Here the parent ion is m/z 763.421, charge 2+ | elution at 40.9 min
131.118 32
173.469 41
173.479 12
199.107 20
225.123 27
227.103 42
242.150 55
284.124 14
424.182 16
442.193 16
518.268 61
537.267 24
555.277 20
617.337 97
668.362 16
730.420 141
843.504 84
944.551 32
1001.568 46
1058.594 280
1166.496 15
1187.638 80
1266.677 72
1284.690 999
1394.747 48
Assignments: y4 518.27, y5 +V 617.34, y6 +I 730.42, y7 +I 843.50, y8 +T 944.55, y9 +G 1001.57, y10 +G 1058.59, y11 +E 1187.64, y12 +P 1284.69, b2 +IQ 242.15, y12-18 1266.68, y13-18 1394.75, b2-17 225.12, internal PE-28 199.11, internal PE 227.10, internal PEG 284.12, internal PEGGT 442.19, internal PEGGTI 555.28
Ranked matches: {"IQPEGGTIIVTQNR": "near certain"}
Modified residues: none | Chemical formula: C65H112N20O22 | Monoisotopic mass: 1524.8260 Da | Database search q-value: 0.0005 | From protein: SLAM family member 7 (SLAMF7, Q9NQ25) | Location: 63-76 | Protein's organism: Homo sapiens | Neutral mass: 1524.827 Da

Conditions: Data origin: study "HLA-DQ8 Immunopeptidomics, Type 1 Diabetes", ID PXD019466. Taxonomy: Homo sapiens. No enzymatic digestion preceded the measurement of these peptides. Spectra were acquired on Orbitrap Fusion.